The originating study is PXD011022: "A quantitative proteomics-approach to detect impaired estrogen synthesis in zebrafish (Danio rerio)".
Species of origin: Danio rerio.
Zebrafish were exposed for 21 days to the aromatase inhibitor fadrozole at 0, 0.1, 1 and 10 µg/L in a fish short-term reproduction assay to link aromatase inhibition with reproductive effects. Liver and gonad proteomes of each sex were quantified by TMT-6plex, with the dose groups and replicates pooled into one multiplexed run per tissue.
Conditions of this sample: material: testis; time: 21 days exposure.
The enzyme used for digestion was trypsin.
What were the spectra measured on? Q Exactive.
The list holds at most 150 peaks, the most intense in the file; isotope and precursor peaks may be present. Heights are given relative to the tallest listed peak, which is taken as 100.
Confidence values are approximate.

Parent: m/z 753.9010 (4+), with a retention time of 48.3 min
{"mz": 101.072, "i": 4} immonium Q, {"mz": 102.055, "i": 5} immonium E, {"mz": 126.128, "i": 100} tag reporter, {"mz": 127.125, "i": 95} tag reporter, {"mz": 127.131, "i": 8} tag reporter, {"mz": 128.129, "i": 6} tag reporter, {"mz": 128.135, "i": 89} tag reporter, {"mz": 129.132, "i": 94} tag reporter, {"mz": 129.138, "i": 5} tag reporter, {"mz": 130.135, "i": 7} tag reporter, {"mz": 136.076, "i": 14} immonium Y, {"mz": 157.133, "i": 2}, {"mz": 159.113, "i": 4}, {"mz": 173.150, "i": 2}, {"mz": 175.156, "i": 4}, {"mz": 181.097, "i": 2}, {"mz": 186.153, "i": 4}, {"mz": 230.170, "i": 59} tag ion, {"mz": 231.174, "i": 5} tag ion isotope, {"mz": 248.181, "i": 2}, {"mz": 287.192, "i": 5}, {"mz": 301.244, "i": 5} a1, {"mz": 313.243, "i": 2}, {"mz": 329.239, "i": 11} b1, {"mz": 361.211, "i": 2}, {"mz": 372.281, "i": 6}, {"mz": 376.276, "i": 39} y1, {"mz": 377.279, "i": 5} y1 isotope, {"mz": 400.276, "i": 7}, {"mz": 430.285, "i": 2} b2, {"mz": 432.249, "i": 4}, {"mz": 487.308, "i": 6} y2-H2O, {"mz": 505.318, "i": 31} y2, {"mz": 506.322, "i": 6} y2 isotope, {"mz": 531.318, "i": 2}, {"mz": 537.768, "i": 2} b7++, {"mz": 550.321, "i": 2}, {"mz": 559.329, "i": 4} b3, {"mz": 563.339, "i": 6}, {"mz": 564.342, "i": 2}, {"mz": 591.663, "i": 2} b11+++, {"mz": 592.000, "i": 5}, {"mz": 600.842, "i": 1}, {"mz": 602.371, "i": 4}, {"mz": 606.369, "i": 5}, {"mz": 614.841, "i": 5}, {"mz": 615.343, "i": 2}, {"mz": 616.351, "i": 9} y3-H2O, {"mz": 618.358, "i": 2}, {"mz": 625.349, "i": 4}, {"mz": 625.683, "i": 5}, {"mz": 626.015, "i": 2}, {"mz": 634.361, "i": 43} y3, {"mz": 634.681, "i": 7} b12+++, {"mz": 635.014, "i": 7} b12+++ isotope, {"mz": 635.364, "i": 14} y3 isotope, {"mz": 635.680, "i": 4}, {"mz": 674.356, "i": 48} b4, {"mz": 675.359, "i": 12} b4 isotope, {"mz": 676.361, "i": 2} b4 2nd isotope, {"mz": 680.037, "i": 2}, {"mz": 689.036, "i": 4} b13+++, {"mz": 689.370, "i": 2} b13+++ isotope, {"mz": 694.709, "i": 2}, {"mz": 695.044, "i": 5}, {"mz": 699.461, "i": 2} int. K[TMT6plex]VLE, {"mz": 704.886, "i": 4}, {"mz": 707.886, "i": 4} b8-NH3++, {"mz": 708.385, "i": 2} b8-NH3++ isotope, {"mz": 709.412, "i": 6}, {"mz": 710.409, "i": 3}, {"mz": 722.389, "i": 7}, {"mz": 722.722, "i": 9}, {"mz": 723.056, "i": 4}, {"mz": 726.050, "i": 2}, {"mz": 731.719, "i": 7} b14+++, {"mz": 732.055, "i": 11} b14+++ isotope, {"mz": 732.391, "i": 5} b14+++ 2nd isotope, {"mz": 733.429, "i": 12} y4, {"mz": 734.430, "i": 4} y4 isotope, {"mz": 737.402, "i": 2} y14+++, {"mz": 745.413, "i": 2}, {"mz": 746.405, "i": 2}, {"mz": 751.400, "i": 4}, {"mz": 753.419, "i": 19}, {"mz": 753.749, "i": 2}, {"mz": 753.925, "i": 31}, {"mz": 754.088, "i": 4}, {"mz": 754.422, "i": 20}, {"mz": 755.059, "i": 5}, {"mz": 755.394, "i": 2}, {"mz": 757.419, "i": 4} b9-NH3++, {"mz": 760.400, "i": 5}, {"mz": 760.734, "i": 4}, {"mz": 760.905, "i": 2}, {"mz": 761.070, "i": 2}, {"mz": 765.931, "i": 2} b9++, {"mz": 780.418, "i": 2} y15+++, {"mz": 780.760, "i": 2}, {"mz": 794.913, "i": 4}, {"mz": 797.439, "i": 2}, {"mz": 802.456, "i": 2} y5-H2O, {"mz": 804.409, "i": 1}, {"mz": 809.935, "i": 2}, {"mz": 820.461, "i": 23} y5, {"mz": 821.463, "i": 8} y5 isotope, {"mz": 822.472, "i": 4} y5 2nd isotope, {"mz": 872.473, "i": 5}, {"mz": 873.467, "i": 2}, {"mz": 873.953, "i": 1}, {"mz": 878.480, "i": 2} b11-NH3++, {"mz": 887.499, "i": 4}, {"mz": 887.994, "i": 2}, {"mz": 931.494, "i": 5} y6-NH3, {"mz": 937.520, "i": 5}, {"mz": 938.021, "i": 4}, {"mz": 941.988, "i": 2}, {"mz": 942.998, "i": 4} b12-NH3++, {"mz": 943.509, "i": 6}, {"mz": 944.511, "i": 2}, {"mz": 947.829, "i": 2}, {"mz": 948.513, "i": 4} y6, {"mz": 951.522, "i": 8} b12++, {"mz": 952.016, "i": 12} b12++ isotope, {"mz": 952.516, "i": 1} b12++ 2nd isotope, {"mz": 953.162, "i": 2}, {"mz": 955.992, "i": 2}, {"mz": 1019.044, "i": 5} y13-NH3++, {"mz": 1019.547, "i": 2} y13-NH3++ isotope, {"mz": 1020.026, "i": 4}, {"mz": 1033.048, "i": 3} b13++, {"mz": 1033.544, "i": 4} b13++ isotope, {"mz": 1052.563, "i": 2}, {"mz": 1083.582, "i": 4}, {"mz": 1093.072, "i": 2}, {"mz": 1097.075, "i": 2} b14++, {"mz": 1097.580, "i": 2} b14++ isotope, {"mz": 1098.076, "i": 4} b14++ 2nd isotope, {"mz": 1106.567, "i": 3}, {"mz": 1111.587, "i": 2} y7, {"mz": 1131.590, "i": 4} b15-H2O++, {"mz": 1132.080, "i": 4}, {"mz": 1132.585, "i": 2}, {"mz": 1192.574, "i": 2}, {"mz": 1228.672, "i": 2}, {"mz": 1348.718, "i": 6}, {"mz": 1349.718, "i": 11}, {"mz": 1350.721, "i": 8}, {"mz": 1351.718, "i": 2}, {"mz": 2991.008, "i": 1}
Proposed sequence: [TMT6plex]-VTEDERDK[TMT6plex]VLEEYQSVEEK[TMT6plex]
Confidence in the match: 99%
Error: -5.3 ppm; Bonds covered: 15 of 18; Species: Danio rerio; Measured neutral mass: 3011.575 Da; Order not shown by the fragments: R6-D7, K8-V9, L10-E11